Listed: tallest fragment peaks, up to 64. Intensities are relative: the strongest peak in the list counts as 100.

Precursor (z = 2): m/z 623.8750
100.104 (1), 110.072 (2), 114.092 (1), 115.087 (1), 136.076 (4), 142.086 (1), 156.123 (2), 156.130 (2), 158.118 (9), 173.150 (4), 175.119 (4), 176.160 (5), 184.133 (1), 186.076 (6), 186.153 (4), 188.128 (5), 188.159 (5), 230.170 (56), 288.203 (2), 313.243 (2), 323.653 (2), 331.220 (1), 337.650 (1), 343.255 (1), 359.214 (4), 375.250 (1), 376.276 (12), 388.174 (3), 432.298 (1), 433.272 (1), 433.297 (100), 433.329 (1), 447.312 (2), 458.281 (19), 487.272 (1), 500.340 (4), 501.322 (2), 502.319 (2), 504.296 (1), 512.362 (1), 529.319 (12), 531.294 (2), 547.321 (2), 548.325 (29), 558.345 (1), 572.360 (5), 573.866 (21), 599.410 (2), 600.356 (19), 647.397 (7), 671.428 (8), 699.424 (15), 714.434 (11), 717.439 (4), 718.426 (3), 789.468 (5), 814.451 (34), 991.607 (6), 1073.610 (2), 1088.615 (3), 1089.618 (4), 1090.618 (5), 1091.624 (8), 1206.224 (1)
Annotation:
- y1, 376.276
- y2, 433.297
- y3, 548.325
- y4, 647.397
- y5, 718.426
- y6, 789.468
- b1, 458.281
- b2, 529.319
- b3, 600.356
- b4, 699.424
- b5, 814.451
- y3-NH3, 531.294
- a2, 501.322
- a3, 572.360
- a4, 671.428
- whole tag, 230.170
Hits:
1. [TMT6plex]-K[Succinyl]AAVDGK[TMT6plex] | 0.90
Chemical formula: C49[13C]8H97N11[15N]2O17; Precursor mass error: +1.6 ppm; Explained intensity: 67%; Residues whose order the peaks leave open: none

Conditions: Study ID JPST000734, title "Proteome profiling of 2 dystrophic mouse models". Taxon: Mus musculus. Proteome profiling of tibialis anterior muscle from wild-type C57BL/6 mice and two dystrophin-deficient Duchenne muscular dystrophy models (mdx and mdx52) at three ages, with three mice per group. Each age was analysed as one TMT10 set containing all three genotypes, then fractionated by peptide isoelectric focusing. The peptides come from proteins digested with trypsin. Acquisition: HCD on Q Exactive.